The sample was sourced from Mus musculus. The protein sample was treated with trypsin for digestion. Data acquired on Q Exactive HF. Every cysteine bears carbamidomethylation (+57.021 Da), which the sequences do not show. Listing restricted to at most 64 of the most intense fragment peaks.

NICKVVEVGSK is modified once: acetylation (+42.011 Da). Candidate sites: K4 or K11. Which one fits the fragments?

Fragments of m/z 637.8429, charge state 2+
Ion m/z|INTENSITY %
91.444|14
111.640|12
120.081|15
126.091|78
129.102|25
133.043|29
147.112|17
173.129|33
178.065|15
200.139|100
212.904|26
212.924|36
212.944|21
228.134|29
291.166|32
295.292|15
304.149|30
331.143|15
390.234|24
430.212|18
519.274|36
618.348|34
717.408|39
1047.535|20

The modification sits at K4, so the peptide is NICK[Acetyl]VVEVGSK. On the basis of y5 at 519.274, y6 at 618.348 and y7 at 717.408, the site that fits is K4, not K11.

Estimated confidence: confident
Ions assigned: a2 200.139, K(ac)-17 immonium 126.091, y7 717.408, y5 519.274, y6 618.348, y3 291.166, C(cam) immonium 133.043, b2 228.134, y1-18 129.102, y4 390.234, y9 1047.535, int CK[Acetyl]V 430.212, y1 147.112, int CK[Acetyl] 331.143